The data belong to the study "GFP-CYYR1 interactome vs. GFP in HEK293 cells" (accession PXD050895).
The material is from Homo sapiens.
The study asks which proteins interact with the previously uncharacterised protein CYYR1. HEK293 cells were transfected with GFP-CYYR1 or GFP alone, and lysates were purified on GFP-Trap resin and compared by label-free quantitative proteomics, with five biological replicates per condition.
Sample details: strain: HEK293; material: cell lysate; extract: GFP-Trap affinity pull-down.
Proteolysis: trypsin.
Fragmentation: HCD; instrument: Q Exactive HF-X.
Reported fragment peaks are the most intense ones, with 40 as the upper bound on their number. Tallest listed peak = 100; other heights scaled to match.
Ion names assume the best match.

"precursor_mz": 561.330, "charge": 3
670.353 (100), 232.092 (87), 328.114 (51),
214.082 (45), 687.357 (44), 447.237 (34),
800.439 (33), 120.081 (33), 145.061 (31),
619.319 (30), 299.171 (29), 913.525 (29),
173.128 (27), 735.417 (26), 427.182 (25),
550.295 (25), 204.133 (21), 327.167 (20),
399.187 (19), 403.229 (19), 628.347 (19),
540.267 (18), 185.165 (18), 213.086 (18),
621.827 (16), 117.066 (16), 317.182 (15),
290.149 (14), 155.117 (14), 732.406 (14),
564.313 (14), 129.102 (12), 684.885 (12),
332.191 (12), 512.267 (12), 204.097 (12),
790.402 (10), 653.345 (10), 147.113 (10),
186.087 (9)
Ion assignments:
ion	m/z
y11^2	628.347
y12^2	684.885
y13^2	735.417
a2	185.165
Proposed peptide: VLTLGESWPVLVGRR
Reliability: 0.60
Competing matches: none
Neutral mass: 1680.968 Da